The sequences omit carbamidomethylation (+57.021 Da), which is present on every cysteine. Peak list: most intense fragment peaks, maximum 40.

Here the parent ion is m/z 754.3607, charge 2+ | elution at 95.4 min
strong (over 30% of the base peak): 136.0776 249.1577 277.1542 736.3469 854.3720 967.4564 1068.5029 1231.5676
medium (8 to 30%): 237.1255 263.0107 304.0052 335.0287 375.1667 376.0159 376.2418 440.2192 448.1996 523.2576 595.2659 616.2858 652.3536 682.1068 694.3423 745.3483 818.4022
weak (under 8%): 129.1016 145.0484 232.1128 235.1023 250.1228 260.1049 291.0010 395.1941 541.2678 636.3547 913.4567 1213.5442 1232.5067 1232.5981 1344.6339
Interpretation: YLYTLCVFDADK - 0.99
Modified residues: only the fixed ones
Monoisotopic mass: 1506.7065 Da
Mass error: +0.3 ppm
Backbone bonds with an ion: 8 of 11
Precursor neutral mass: 1506.707 Da
Residues whose order the peaks leave open: D9-K12
Matched peaks:
129.1016 → y1-18
136.0776 → imm Y
232.1128 → int(CV-28)
249.1577 → a2
260.1049 → int(CV)
277.1542 → b2
440.2192 → b3
448.1996 → y4
523.2576 → b4-18
541.2678 → b4
595.2659 → y5
616.2858 → y10^2+
694.3423 → y6
745.3483 → parent-18^2+
854.3720 → y7
913.4567 → b7
967.4564 → y8
1068.5029 → y9
1213.5442 → y10-18
1231.5676 → y10
1344.6339 → y11

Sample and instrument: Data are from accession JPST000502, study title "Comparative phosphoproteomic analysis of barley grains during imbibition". Conditions of this sample: organism: Hordeum vulgare; strain: Golden Promise; material: embryo; extract: phosphopeptide enrichment (HAMMOC, titania). Proteolysis was carried out with trypsin. The mass spectrometer used for acquisition was TripleTOF 5600.